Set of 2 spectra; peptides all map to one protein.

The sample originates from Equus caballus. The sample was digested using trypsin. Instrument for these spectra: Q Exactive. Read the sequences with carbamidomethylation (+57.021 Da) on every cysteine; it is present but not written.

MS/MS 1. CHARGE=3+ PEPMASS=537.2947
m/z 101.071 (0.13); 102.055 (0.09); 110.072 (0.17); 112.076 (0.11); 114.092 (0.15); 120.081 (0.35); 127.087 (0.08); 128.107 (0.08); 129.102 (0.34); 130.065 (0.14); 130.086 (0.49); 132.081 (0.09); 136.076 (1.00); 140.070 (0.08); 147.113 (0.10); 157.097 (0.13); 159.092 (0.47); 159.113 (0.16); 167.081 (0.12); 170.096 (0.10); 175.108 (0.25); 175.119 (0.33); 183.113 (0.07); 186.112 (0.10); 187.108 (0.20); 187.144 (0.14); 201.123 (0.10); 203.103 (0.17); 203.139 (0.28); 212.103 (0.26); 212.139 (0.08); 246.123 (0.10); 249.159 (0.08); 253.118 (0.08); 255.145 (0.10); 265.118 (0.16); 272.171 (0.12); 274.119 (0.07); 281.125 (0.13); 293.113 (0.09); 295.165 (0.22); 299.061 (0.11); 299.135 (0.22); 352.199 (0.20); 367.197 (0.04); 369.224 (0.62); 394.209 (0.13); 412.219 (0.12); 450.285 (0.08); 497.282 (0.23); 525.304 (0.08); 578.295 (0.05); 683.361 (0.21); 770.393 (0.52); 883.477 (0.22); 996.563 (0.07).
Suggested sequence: TTPNSLLISWQPPR, probability 0.99
Fragment assignments:
imm. Q 101.07
imm. W 159.09
a2 175.11
y1 175.12
b2 203.10
y2-NH3 255.15
y2 272.17
int(PNS-H2O) 281.13
int(PNS) 299.14
y3-NH3 352.20
y3 369.22
int(PNSL) 412.22
y4 497.28
int(PNSLL) 525.30
y5 683.36
y6 770.39
y7 883.48
y8 996.56

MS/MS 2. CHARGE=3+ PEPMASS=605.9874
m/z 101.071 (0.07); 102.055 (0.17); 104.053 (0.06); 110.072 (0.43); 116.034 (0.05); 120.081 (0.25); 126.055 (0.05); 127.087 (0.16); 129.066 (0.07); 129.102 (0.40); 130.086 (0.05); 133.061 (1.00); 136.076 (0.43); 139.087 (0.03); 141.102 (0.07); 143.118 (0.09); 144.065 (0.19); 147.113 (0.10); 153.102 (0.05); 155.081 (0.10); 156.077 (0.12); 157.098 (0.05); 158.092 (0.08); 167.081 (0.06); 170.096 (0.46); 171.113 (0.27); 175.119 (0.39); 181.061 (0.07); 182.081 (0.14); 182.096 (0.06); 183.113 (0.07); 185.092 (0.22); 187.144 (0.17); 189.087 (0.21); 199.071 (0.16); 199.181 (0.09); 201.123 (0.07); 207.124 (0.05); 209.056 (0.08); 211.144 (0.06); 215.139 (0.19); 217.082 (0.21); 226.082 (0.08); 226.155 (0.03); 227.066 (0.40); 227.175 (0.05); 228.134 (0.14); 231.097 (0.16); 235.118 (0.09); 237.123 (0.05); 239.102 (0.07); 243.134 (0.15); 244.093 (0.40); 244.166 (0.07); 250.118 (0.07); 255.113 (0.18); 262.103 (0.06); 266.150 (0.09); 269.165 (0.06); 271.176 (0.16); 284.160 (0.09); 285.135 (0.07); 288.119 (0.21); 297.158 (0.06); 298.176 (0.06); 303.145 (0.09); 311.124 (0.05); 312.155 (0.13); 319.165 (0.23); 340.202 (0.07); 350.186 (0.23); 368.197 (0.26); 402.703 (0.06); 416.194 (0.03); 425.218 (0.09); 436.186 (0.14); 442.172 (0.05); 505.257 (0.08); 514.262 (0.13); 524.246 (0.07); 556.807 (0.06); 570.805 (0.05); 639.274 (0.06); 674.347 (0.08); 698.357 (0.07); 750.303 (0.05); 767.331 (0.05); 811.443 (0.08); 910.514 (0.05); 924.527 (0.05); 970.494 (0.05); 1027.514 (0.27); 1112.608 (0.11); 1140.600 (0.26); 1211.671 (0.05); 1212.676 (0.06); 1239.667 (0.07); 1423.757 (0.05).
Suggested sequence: DTLTSRPAQGIVTTLEN, probability 0.99
Fragment assignments:
imm. Q 101.07
imm. E 102.06
y1-NH3 116.03
y1 133.06
a2 189.09
b2-H2O 199.07
b2 217.08
y2-H2O 244.09
y2 262.10
int(PAQ) 297.16
b3-H2O 312.16
b10-H2O^2 505.26
b10^2 514.26
b11^2 570.81
b6 674.35
b9 970.49
b10 1027.51
a11 1112.61
b11 1140.60
a12 1211.67
a12+i 1212.68
b12 1239.67
b14-H2O 1423.76

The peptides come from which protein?
Fibronectin (FN1, Q28377).